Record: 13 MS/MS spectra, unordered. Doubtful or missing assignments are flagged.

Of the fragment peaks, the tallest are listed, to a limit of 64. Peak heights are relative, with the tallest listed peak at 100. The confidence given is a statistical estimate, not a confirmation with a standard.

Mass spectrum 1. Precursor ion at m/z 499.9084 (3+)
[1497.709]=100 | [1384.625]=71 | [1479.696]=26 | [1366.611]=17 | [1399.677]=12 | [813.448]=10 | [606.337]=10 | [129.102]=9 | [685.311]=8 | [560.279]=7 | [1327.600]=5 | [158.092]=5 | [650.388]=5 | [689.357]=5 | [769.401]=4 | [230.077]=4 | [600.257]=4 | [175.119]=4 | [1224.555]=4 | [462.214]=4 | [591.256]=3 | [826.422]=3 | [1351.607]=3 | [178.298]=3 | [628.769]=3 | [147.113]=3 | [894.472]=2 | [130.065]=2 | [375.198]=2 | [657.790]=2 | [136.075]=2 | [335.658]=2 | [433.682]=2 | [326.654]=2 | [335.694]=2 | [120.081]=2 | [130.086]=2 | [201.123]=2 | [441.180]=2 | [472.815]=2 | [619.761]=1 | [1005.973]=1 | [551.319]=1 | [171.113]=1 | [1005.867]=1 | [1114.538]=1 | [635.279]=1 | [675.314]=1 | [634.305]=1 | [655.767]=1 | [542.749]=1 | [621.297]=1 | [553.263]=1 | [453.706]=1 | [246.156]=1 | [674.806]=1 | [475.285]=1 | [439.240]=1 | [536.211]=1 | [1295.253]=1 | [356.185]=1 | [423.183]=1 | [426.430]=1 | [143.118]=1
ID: LGKDAVEDLESVGK + a calcium ion in place of two protons (+37.947 Da) (site open)
Estimated confidence: long shot
Runners-up: none
Peak identities:
- 147.113: y1
- 335.658: y6²⁺
- 542.749: y10²⁺
- 600.257: y11²⁺
- 1327.600: y12
- 1384.625: y13
- 462.214: y13³⁺
- 171.113: b2
- 1351.607: b13
- 129.102: y1-H2O
- 130.086: y1-NH3
- 326.654: y6-H2O²⁺
- 591.256: y11-H2O²⁺
- 1366.611: y13-H2O
- 143.118: a2
- 1497.709: precursor

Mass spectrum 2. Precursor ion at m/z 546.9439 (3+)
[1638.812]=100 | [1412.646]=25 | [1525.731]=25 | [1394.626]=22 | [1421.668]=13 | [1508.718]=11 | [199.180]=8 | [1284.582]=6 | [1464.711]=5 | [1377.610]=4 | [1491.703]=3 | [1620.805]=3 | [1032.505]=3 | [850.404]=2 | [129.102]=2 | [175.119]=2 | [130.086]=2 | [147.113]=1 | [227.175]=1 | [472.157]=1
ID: LLQSNPVLEAFGNAK and a calcium ion in place of two protons (+37.947 Da), position not fixed by the fragments
Estimated confidence: toss-up
Runners-up: none
Peak identities:
- 147.113: y1
- 1284.582: y12
- 1412.646: y13
- 1525.731: y14
- 227.175: b2
- 1032.505: b9
- 1421.668: b13
- 129.102: y1-H2O
- 130.086: y1-NH3
- 1394.626: y13-H2O
- 199.180: a2
- 1638.812: precursor

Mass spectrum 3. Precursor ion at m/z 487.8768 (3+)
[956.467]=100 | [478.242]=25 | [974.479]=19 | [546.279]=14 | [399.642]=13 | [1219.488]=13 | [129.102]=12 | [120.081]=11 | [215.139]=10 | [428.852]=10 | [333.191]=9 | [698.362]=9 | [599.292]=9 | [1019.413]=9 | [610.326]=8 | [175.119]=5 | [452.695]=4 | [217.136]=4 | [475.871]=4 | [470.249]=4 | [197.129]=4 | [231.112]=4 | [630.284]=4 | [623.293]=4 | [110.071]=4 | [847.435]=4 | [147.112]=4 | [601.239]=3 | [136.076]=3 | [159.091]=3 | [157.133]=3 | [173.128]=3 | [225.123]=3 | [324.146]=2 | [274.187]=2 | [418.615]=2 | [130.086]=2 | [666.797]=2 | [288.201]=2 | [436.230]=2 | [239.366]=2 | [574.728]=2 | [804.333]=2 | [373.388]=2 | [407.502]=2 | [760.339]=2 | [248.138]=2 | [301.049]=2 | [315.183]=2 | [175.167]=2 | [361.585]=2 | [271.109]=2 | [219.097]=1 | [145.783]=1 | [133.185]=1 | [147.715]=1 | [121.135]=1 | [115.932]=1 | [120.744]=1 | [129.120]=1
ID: ELAEDGYSGVEVR + a calcium ion in place of two protons (+37.947 Da) (site open)
Estimated confidence: toss-up
Runners-up: none
Peak identities:
- 175.119: y1
- 274.187: y2
- 452.695: y8²⁺
- 1019.413: y9
- 574.728: y10²⁺
- 1219.488: y11
- 601.239: y11-H2O²⁺
- 225.123: b2-H2O
- 215.139: a2
- 136.076: immonium Y

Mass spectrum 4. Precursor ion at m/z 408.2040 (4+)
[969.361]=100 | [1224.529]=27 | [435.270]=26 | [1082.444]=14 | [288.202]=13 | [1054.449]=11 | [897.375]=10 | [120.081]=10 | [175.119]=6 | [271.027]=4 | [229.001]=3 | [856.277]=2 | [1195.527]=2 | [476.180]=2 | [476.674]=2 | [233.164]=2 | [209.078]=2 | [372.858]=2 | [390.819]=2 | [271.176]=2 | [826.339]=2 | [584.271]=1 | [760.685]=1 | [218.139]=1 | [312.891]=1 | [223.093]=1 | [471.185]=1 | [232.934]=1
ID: IGSFGPQEDLLFLR with a calcium ion in place of two protons (+37.947 Da) (unlocalised)
Estimated confidence: toss-up
Runners-up: none
Peak identities:
- 175.119: y1
- 288.202: y2
- 435.270: y3
- 218.139: y3²⁺
- 969.361: b9
- 1082.444: b10
- 1195.527: b11
- 271.176: y2-NH3
- 1054.449: a10
- 120.081: immonium F

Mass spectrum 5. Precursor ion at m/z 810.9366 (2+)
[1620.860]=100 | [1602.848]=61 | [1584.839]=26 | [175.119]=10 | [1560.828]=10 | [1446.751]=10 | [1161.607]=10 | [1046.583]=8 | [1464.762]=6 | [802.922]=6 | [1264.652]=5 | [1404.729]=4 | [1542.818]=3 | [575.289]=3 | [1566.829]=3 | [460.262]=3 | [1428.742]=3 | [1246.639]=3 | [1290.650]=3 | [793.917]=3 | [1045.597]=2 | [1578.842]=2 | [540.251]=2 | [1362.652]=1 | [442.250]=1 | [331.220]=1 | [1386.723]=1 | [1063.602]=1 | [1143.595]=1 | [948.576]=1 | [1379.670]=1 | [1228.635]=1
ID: LKDVLLQVDDERR and a sodium ion in place of a proton (+21.982 Da), position not fixed by the fragments
Estimated confidence: very likely
Runners-up: none
Peak identities:
- 175.119: y1
- 331.220: y2
- 460.262: y3
- 575.289: y4
- 1264.652: y10
- 1379.670: y11
- 1046.583: b9
- 1161.607: b10
- 1290.650: b11
- 1446.751: b12
- 442.250: y3-H2O
- 1246.639: y10-H2O
- 1362.652: y11-NH3
- 1143.595: b10-H2O
- 1428.742: b12-H2O
- 1620.860: precursor

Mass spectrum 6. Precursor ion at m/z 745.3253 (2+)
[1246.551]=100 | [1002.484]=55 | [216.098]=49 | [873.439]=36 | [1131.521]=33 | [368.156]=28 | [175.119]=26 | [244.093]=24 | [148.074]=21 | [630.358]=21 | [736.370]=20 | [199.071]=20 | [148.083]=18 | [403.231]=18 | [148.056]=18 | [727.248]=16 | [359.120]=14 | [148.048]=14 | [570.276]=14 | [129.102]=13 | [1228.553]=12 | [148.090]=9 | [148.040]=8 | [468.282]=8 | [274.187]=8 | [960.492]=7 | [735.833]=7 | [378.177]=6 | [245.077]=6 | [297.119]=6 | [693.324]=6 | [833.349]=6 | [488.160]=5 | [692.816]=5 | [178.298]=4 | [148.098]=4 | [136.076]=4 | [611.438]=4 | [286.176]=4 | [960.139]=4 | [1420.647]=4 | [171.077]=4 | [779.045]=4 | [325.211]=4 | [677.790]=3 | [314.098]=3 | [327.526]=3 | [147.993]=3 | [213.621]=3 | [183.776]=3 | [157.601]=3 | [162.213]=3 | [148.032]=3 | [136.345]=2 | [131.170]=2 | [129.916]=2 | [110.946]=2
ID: (+57.02)-GEDEEENNLEVR
Estimated confidence: toss-up
Runners-up: GE(+57.02)DEEENNLEVR (long shot)
Peak identities under the best match:
- 175.119: y1
- 274.187: y2
- 403.231: y3
- 630.358: y5
- 873.439: y7
- 1002.484: y8
- 1131.521: y9
- 1246.551: y10
- 244.093: b2
- 359.120: b3
- 488.160: b4
- 1228.553: y10-H2O
- 216.098: a2
- 245.077: ED internal

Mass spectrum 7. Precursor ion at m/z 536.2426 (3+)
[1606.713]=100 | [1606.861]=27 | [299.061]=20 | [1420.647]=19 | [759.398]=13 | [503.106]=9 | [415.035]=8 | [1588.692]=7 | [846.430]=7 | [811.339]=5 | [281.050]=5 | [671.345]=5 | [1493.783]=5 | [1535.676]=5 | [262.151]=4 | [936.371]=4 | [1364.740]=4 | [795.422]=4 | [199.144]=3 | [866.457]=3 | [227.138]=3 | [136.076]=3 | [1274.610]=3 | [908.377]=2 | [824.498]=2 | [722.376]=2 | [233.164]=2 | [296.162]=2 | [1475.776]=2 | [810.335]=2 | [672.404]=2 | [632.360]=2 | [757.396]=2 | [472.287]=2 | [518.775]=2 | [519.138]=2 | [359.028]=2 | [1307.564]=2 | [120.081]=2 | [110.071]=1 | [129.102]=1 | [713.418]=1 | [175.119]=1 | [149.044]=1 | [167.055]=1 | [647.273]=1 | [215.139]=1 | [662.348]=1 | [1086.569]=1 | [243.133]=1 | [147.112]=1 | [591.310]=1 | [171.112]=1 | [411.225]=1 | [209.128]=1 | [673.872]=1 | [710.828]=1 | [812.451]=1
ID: ADLNQGIGEPQSPSR and a calcium ion in place of two protons (+37.947 Da), position not fixed by the fragments
Estimated confidence: toss-up
Runners-up: none
Peak identities:
- 175.119: y1
- 262.151: y2
- 671.345: y6
- 1307.564: y12
- 1420.647: y13
- 710.828: y13²⁺
- 1535.676: y14
- 936.371: b9
- 908.377: a9
- 1606.713: precursor

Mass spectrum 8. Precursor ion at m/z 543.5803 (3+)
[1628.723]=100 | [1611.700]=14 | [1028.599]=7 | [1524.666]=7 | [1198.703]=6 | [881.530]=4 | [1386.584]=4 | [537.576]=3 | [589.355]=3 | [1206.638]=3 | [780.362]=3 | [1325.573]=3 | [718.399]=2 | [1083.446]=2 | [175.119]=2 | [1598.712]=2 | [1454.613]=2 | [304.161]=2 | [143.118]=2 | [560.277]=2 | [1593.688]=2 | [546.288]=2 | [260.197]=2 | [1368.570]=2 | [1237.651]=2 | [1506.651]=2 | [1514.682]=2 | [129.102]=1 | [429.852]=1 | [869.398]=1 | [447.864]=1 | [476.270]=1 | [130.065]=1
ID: NKQEVMISDLEER + a calcium ion in place of two protons (+37.947 Da) (site open)
Estimated confidence: toss-up
Runners-up: none
Peak identities:
- 175.119: y1
- 304.161: y2
- 546.288: y4
- 1386.584: y11
- 1514.682: y12
- 1083.446: b9
- 1325.573: b11
- 1454.613: b12
- 1368.570: y11-H2O
- 537.576: precursor-H2O³⁺
- 1628.723: precursor

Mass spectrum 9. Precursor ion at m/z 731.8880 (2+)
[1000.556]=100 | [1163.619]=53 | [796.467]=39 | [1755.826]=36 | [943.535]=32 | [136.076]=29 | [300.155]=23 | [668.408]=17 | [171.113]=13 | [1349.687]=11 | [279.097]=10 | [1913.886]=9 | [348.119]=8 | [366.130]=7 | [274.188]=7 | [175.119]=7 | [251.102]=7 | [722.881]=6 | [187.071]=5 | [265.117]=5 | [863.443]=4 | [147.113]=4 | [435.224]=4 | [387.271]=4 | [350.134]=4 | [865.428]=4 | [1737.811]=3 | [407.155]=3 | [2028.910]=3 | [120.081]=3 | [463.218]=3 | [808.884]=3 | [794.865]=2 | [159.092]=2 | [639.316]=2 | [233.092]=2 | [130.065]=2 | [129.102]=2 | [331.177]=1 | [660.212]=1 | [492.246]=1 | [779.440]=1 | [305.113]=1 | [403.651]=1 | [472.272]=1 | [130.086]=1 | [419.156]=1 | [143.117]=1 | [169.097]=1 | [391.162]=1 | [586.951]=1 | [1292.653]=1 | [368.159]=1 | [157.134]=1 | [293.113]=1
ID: LGEYGFQN(-17.03)ALIVR
Estimated confidence: likely
Runners-up: none
Peak identities:
- 175.119: y1
- 274.188: y2
- 387.271: y3
- 668.408: y6
- 796.467: y7
- 943.535: y8
- 472.272: y8²⁺
- 1000.556: y9
- 1163.619: y10
- 1292.653: y11
- 1349.687: y12
- 171.113: b2
- 300.155: b3
- 463.218: b4
- 779.440: y7-NH3
- 143.117: a2
- 435.224: a4
- 722.881: precursor-H2O²⁺
- 187.071: GE internal
- 265.117: EY-CO internal
- 293.113: EY internal
- 350.134: GEY internal
- 368.159: YGF internal
- 407.155: GEYG internal
- 120.081: immonium F
- 136.076: immonium Y

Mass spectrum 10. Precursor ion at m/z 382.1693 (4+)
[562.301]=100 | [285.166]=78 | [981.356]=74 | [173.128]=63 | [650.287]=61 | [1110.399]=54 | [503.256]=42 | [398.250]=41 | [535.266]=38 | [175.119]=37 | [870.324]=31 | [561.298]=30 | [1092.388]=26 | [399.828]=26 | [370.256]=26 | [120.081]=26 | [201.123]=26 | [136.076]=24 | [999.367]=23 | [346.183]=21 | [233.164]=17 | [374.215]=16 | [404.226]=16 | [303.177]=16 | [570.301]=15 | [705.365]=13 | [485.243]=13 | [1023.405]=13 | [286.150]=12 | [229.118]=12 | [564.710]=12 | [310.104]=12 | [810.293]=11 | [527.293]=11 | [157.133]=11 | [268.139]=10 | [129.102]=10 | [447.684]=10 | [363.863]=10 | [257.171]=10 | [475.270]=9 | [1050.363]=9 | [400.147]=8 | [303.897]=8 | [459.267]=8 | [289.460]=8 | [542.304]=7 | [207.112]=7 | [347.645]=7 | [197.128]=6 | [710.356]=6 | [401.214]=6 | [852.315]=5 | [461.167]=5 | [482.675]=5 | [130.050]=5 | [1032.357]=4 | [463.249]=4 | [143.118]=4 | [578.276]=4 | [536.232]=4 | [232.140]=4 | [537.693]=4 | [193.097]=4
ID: RQLEEAEEEAQR plus a calcium ion in place of two protons (+37.947 Da), site not determined
Estimated confidence: very likely
Runners-up: none
Peak identities:
- 175.119: y1
- 303.177: y2
- 374.215: y3
- 503.256: y4
- 400.147: y6²⁺
- 870.324: y7
- 999.367: y8
- 564.710: y9²⁺
- 285.166: b2
- 398.250: b3
- 527.293: b4
- 447.684: b7²⁺
- 1023.405: b8
- 286.150: y2-NH3
- 485.243: y4-H2O
- 852.315: y7-H2O
- 981.356: y8-H2O
- 1110.399: y9-H2O
- 268.139: b2-NH3
- 257.171: a2
- 370.256: a3

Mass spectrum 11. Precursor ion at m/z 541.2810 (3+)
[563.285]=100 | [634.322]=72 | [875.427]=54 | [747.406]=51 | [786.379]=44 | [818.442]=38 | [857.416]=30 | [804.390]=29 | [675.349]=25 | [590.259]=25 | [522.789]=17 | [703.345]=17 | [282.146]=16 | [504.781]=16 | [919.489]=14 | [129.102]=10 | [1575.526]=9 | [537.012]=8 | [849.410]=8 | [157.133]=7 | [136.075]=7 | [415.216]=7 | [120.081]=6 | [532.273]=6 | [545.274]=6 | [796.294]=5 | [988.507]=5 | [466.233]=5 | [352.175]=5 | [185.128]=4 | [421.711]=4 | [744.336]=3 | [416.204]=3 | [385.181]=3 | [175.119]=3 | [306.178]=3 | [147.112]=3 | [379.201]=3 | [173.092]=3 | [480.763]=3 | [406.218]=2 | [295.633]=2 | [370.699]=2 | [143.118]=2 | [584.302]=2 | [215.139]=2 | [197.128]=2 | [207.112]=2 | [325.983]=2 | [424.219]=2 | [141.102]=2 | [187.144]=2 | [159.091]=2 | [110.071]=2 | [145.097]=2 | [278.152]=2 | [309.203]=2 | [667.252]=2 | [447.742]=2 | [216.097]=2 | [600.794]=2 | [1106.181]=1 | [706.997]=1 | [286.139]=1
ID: (+57.02)-M(+15.99)QKEITALAPSTMK
Estimated confidence: toss-up
Runners-up: M(+15.99)QK(+57.02)EITALAPSTMK (long shot)
Peak identities under the best match:
- 147.112: y1
- 278.152: y2
- 379.201: y3
- 466.233: y4
- 563.285: y5
- 282.146: y5²⁺
- 634.322: y6
- 747.406: y7
- 818.442: y8
- 919.489: y9
- 590.259: b4
- 295.633: b4²⁺
- 703.345: b5
- 352.175: b5²⁺
- 804.390: b6
- 875.427: b7
- 988.507: b8
- 129.102: y1-H2O
- 545.274: y5-H2O
- 786.379: b6-H2O
- 857.416: b7-H2O
- 675.349: a5
- 145.097: TA-CO internal
- 157.133: AL-CO internal
- 173.092: TA internal
- 185.128: AL internal
- 187.144: IT-CO internal
- 197.128: IT-H2O internal
- 215.139: IT internal
- 286.139: PST internal
- 415.216: EITA internal

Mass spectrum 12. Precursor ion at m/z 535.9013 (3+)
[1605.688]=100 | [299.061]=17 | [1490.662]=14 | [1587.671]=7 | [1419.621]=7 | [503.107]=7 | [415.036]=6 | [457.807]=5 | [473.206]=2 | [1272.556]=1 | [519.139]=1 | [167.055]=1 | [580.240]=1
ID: DAFLGSFLYEYSR with a calcium ion in place of two protons (+37.947 Da) (unlocalised)
Estimated confidence: toss-up
Runners-up: none
Peak identities:
- 580.240: y9²⁺
- 1272.556: y10
- 1419.621: y11
- 1490.662: y12
- 1605.688: precursor

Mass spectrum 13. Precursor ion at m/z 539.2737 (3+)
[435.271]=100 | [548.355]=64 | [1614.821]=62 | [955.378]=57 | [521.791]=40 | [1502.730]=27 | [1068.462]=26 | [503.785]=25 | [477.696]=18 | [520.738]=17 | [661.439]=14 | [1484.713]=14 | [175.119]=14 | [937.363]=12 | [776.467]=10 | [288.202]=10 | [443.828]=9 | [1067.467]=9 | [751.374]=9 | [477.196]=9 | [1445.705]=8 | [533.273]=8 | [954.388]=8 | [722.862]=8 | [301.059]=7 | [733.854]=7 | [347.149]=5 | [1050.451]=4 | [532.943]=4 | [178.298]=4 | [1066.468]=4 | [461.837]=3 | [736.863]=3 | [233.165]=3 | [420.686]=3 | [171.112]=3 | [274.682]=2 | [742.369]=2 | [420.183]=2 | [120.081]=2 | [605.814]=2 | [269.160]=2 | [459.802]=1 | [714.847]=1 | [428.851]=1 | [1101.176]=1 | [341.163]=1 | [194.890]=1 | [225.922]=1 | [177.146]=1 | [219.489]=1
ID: IGSFGPQEDLLFLR plus an aluminium ion in place of three protons (+23.958 Da), site not determined
Estimated confidence: very likely
Runners-up: none
Peak identities:
- 175.119: y1
- 288.202: y2
- 435.271: y3
- 548.355: y4
- 274.682: y4²⁺
- 661.439: y5
- 776.467: y6
- 1445.705: y12
- 1502.730: y13
- 171.112: b2
- 955.378: b9
- 1068.462: b10
- 714.847: y12-NH3²⁺
- 1484.713: y13-H2O
- 937.363: b9-H2O
- 1050.451: b10-H2O
- 533.273: precursor-H2O³⁺
- 120.081: immonium F

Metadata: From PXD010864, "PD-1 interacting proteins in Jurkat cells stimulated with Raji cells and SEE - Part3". Sample: Homo sapiens. Affinity purification-mass spectrometry of Twin-Strep-tagged PD-1 expressed in Jurkat T cells to define the PD-1 interactome after contact with Raji B cells, with or without PD-L1 and the superantigen SEE. Cells were lysed before or 2 and 5 min after contact, with untagged PD-1 Jurkat cells as specificity controls, in three biological replicates. The runs here are peak lists from data-dependent runs used for spectral library building. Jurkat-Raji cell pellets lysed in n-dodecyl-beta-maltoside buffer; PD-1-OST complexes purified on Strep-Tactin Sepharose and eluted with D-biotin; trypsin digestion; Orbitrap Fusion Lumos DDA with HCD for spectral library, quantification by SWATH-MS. Proteins were subjected to digestion with trypsin. MS instrument: Orbitrap Fusion Lumos. Fragment m/z values are singly charged equivalents where a charge could be assigned, and as recorded otherwise.